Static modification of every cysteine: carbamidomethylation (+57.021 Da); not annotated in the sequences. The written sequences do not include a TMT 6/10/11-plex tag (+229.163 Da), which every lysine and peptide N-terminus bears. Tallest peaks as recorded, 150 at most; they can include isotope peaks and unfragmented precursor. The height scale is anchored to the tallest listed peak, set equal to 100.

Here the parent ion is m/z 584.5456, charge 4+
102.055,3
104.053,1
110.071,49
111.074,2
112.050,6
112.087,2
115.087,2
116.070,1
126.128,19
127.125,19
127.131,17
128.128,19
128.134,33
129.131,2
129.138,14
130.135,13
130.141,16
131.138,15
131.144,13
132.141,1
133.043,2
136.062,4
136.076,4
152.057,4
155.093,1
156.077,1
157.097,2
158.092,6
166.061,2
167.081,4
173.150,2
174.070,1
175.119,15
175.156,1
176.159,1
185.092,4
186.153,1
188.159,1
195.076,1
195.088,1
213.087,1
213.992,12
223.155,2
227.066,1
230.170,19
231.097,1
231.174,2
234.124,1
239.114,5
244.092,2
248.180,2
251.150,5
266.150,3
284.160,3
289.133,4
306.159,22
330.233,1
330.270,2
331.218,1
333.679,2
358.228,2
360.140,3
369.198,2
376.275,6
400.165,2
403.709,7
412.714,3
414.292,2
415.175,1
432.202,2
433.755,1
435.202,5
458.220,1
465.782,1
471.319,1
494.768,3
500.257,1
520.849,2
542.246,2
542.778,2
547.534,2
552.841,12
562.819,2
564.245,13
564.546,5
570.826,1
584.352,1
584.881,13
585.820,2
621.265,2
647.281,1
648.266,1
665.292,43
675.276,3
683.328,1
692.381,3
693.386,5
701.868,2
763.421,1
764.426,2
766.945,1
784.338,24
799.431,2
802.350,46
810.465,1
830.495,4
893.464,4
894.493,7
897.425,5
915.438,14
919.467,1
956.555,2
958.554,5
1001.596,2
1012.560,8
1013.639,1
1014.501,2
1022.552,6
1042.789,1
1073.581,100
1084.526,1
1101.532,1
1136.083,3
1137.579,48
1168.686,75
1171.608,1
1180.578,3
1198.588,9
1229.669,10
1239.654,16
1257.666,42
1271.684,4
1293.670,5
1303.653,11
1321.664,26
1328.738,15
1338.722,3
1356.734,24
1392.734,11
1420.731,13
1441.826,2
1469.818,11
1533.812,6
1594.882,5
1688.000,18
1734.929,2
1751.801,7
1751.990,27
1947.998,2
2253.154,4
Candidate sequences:
1) M(ox)CKQDPSVLHTEEMR (0.99)
Modifications: oxidation on M1; Formula: C91[13C]8H165N25[15N]2O31S3; Calculated monoisotopic mass: 2334.1536 Da; Precursor neutral mass: 2334.153 Da; Residues whose order the peaks leave open: M1-K3
Fragment ions:
m/z 102.055: Imm-E
m/z 104.053: Imm-M
m/z 110.071: Imm-H
m/z 111.074: Imm-H 13C
m/z 112.087: Imm-R-NH3
m/z 126.128: reporter
m/z 127.125: reporter
m/z 127.131: reporter
m/z 128.128: reporter
m/z 128.134: reporter
m/z 129.131: reporter
m/z 129.138: reporter
m/z 130.135: reporter
m/z 130.141: reporter
m/z 131.138: reporter
m/z 131.144: reporter
m/z 132.141: reporter 13C
m/z 133.043: Imm-C(cam)
m/z 158.092: y1-NH3
m/z 175.119: y1
m/z 230.170: intact tag
m/z 231.174: intact tag 13C
m/z 266.150: internal-PSV-H2O
m/z 284.160: internal-PSV
m/z 289.133: y2-NH3
m/z 306.159: y2
m/z 360.140: internal-TEE
m/z 435.202: y3
m/z 458.220: y7++
m/z 564.245: y4
m/z 647.281: y5-H2O
m/z 648.266: y5-NH3
m/z 665.292: y5
m/z 701.868: b8-H2O++
m/z 784.338: y6-H2O
m/z 802.350: y6
m/z 830.495: b3-CH4SO
m/z 894.493: b3
m/z 897.425: y7-H2O
m/z 915.438: y7
m/z 958.554: b4-CH4SO
m/z 1014.501: y8
m/z 1022.552: b4
m/z 1073.581: b5-CH4SO
m/z 1101.532: y9
m/z 1137.579: b5
m/z 1180.578: y10-H2O
m/z 1198.588: y10
m/z 1257.666: b7-CH4SO
m/z 1293.670: a7
m/z 1303.653: b7-H2O
m/z 1321.664: b7
m/z 1356.734: b8-CH4SO
m/z 1392.734: a8
m/z 1420.731: b8
m/z 1469.818: b9-CH4SO
m/z 1533.812: b9

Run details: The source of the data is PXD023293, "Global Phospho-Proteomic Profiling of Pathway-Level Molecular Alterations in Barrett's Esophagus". In terms of species, the sample is from Homo sapiens. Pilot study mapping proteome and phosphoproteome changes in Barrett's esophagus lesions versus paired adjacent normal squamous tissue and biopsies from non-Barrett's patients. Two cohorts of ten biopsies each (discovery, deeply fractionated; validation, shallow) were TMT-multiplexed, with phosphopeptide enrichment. Conditions of this sample: material: esophageal biopsy; multiplexed: Barrett's esophagus, paired adjacent normal and non-Barrett's control biopsies. The sample was digested using trypsin. Mass spectrometer: Q Exactive HF-X. These are deconvoluted peaks, so an ion of higher charge, the precursor included, can appear at its 1+ m/z.